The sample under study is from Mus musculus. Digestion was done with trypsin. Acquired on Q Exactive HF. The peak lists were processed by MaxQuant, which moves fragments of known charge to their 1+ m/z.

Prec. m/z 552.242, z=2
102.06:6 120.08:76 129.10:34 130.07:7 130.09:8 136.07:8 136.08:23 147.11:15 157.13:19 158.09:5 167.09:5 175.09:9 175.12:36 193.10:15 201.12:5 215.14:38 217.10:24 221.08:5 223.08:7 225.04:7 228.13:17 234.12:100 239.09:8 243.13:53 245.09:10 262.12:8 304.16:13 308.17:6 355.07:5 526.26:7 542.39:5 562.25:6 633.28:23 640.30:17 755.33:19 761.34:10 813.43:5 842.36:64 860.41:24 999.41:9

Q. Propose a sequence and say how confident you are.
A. NFSDNSTYR 99%

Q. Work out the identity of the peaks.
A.
y1: 175.12
y4: 526.26
y5: 640.30
y6: 755.33
y7: 842.36
b2: 262.12
y1-NH3: 158.09
b2-NH3: 245.09
a2: 234.12
imm. F: 120.08
imm. Y: 136.08